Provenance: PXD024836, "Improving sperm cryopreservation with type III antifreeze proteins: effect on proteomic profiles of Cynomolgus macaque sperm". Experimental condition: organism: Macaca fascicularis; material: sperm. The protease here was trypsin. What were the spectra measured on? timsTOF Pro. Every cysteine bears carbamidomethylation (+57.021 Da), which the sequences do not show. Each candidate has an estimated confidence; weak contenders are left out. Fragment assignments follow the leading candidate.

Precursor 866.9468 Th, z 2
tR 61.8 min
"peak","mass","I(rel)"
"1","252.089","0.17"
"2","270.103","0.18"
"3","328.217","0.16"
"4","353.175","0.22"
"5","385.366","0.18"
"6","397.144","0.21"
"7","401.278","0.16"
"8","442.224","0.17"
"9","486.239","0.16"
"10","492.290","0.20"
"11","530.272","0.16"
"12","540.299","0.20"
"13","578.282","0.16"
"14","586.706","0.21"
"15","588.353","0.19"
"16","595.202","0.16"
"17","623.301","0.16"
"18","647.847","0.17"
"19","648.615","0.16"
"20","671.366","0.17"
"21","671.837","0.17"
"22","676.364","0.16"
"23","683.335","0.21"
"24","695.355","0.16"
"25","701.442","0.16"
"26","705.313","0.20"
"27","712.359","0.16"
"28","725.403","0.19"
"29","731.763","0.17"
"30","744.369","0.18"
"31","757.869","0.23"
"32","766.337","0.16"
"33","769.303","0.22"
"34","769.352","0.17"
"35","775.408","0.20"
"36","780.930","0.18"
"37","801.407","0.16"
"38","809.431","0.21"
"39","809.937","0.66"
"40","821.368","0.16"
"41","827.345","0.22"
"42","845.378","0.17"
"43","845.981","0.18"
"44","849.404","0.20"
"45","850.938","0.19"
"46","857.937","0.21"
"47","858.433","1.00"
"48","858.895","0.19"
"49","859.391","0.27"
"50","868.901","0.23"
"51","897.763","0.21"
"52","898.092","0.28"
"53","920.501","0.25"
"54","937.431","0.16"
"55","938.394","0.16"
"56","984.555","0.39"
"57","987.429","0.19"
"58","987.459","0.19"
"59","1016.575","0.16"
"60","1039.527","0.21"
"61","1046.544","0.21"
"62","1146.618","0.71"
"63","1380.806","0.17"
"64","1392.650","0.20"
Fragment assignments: y3 +LLR (401.278), y9(2+) (492.290), y10 +Y (1146.618), y14(2+) (780.930), y15(2+) +G (809.431), b3 +DGP (270.103), parent-H2O(2+) (857.937), parent-NH3(2+) (858.433)
Putative peptide: DGPLGFYHGLSSTLLR, probability 90%
Mods: none | Chemical formula: C79H121N21O23 | Precursor mass error: -8.9 ppm | Share of listed intensity explained: 20% | Cleavages seen: 6 of 15 | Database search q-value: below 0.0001 | Order not shown by the fragments: L4-F6, H8-T13, L14-R16